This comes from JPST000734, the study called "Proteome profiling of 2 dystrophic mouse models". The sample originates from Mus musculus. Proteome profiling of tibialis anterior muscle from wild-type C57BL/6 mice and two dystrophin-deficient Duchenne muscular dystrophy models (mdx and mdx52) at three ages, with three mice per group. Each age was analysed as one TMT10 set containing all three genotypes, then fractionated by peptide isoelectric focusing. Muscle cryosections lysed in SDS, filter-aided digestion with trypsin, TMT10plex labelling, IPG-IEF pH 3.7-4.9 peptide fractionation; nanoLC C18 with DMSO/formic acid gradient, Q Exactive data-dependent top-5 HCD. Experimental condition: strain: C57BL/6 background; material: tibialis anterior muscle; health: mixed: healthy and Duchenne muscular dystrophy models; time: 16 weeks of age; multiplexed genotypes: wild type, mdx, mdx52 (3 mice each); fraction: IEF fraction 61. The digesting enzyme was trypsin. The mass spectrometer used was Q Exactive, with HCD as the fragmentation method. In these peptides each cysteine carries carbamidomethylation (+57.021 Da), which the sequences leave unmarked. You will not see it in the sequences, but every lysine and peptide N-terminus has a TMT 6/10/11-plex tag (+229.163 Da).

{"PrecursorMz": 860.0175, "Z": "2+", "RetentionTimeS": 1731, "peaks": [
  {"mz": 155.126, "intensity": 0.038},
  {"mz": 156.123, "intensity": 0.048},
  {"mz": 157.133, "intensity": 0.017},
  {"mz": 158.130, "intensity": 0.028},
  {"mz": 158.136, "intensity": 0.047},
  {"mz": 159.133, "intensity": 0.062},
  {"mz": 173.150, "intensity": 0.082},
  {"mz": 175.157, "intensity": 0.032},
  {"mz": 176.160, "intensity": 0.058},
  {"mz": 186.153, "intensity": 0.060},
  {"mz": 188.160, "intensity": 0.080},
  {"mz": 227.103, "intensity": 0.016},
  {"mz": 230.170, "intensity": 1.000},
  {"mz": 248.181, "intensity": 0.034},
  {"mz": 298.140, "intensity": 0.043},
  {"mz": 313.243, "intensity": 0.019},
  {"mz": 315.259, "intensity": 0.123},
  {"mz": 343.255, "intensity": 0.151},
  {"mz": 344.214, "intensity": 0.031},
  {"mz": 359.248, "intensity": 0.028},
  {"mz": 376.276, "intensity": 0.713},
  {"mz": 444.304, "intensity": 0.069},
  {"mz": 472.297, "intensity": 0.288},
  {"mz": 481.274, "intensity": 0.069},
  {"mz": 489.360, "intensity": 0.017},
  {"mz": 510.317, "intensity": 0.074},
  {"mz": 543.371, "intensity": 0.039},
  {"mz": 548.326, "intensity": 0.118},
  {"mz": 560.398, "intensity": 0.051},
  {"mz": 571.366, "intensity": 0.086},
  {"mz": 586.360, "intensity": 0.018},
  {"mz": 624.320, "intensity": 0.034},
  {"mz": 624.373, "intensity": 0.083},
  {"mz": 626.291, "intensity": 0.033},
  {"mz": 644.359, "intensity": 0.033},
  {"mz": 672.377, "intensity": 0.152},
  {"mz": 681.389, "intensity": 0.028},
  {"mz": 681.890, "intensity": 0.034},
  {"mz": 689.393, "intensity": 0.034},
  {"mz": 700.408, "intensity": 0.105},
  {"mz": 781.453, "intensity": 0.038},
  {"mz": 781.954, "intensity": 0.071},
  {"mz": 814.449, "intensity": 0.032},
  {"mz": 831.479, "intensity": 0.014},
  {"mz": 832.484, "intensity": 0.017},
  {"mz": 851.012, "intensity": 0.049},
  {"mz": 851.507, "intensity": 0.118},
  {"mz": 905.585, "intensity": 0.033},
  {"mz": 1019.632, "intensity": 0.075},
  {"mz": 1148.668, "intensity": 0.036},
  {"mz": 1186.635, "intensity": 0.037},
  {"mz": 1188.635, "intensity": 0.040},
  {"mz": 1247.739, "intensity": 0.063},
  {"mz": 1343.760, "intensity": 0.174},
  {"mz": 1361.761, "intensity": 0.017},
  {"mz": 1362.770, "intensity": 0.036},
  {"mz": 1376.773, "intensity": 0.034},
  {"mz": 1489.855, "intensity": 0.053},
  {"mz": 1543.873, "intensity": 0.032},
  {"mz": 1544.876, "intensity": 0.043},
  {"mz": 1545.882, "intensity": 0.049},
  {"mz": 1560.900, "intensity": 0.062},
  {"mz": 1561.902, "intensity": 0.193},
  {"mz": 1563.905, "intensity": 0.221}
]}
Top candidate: LEVENKGDK
Reliability: high
Alternative assignments: none
Calculated monoisotopic mass: 1718.0183 Da
Explained intensity: 66%
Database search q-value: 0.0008
Species: Mus musculus
Observed mass: 1718.020 Da
Fragment matches: tag ion = 230.17, a1 = 315.26, b1 = 343.26, y1-NH3 = 359.25, y1 = 376.28, a2 = 444.30, b2 = 472.30, y5 2+ = 510.32, a3 = 543.37, y3 = 548.33, b3 = 571.37, b6 2+ = 586.36, y7 2+ = 624.37, int. NKGD = 644.36, b8 2+ = 672.38, b4 = 700.41, b5 = 814.45, parent-H2O 2+ = 851.01, parent-NH3 2+ = 851.51, y4 = 905.59, y5 = 1019.63, y6 = 1148.67, y7 = 1247.74, b8 = 1343.76, y8 = 1376.77